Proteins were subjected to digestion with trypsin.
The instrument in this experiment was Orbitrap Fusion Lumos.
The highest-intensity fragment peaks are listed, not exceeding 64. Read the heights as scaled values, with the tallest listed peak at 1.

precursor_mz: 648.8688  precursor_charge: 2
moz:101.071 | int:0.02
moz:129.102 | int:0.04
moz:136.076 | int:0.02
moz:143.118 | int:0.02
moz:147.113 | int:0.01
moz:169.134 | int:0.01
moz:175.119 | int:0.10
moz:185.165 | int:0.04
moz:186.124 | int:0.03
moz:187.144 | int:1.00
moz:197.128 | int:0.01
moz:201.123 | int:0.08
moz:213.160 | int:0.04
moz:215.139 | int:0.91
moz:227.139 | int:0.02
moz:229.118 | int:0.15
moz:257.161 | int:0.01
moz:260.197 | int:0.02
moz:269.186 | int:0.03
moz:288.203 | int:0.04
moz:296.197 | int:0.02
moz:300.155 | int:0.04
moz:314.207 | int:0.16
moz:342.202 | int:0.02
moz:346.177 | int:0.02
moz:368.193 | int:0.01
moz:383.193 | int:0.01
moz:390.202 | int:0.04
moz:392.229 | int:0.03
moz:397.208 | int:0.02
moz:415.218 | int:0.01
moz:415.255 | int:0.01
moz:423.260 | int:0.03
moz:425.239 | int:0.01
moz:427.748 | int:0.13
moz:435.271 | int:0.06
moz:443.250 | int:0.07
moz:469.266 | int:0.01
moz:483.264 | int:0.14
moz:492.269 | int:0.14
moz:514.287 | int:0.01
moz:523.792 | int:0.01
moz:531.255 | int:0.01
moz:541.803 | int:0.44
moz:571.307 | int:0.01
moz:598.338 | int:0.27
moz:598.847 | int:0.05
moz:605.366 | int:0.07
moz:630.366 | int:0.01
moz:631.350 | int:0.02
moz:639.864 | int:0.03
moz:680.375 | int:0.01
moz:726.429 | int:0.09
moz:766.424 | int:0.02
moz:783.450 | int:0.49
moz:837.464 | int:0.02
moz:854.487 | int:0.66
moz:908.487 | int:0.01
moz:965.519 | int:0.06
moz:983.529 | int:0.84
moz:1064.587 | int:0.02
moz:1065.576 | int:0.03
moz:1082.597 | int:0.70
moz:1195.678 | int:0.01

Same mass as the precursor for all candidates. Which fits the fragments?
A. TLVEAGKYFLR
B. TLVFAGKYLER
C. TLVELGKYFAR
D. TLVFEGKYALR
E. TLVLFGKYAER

It is A, TLVEAGKYFLR. Matched b and y ions: 19 for A, 9 for B, 12 for C, 10 for D and 9 for E.

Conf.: 99%
What each peak is:
136.076 Y immonium
175.119 y1
185.165 int. LV-CO
186.124 int. GK
187.144 a2
197.128 b2-H2O
201.123 int. VE-CO
213.160 int. LV
215.139 b2
229.118 int. VE
257.161 int. AGK
288.203 y2
296.197 b3-H2O
300.155 int. VEA
314.207 b3
342.202 int. LVE
392.229 y6^2+
415.255 a4
425.239 b4-H2O
427.748 y7^2+
435.271 y3
443.250 b4
483.264 y8-H2O^2+
492.269 y8^2+
514.287 b5
541.803 y9^2+
571.307 b6
598.338 y4
639.864 precursor-H2O^2+
726.429 y5
766.424 y6-NH3
783.450 y6
837.464 y7-NH3
854.487 y7
965.519 y8-H2O
983.529 y8
1064.587 y9-H2O
1065.576 y9-NH3
1082.597 y9
1195.678 y10